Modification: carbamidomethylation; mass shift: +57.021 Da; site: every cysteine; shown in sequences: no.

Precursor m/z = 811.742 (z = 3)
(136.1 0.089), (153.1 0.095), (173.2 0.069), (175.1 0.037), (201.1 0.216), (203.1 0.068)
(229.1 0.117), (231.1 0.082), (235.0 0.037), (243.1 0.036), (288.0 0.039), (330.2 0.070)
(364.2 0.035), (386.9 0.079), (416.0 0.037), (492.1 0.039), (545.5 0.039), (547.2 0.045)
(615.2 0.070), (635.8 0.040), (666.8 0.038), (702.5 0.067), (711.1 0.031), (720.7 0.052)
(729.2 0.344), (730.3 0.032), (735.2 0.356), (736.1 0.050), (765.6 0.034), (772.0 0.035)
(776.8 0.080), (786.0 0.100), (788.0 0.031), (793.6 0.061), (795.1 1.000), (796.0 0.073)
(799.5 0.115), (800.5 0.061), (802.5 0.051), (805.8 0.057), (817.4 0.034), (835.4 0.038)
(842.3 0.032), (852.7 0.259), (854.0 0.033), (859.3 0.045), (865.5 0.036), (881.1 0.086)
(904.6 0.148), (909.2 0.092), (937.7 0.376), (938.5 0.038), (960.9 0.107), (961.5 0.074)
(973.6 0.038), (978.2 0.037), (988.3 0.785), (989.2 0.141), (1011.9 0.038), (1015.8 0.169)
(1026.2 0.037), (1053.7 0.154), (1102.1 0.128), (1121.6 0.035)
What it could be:
1) TEPMTGIDPATQTELEAAVFRR (0.99)
PTMs: none | Calculated monoisotopic mass: 2432.2006 Da | Bonds covered: 11 of 21
Fragment ions: 175.1 = y1; 961.5 = y8; 711.1 = y12++; 795.1 = y14++; 852.7 = y15++; 909.2 = y16++; 937.7 = y17++; 988.3 = y18++; 1053.7 = y19++; 1102.1 = y20++; 735.2 = y20+++; 231.1 = b2; 793.6 = b15++; 786.0 = y14-H2O++; 729.2 = y20-H2O+++; 203.1 = a2

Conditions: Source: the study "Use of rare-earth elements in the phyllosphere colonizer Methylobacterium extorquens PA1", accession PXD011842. The sample analysed here came from Methylorubrum extorquens PA1. Sample details: strain: PA1; material: bacterial cells; setting: in planta (Arabidopsis thaliana phyllosphere). Proteins were proteolysed with trypsin. MS instrument: Orbitrap Fusion | fragmentation: HCD. Fragment masses are of low resolution, good to about 0.5 m/z.